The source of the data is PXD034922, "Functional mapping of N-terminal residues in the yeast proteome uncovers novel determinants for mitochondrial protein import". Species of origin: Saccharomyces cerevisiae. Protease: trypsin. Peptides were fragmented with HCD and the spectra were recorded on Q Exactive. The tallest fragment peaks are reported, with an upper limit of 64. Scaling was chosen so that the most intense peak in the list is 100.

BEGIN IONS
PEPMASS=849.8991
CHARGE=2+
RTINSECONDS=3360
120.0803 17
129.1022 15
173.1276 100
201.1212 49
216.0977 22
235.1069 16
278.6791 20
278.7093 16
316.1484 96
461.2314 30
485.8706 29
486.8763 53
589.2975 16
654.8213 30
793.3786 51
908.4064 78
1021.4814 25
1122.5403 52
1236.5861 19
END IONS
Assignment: SIDFNTIDGFQGQEK
Confidence: secure
Precursor mass error: -3.5 ppm; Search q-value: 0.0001; Protein match: Helicase SEN1 (SEN1, Q00416); Position in protein: 1774-1788; Protein's organism: Saccharomyces cerevisiae; Precursor neutral mass: 1697.784 Da
Peak labels: imm(F) = 120.0803, y1-H2O = 129.1022, a2 = 173.1276, b2 = 201.1212, int. NT = 216.0977, b3 = 316.1484, y4 = 461.2314, y5 = 589.2975, y7 = 793.3786, y8 = 908.4064, y9 = 1021.4814, y10 = 1122.5403, y11 = 1236.5861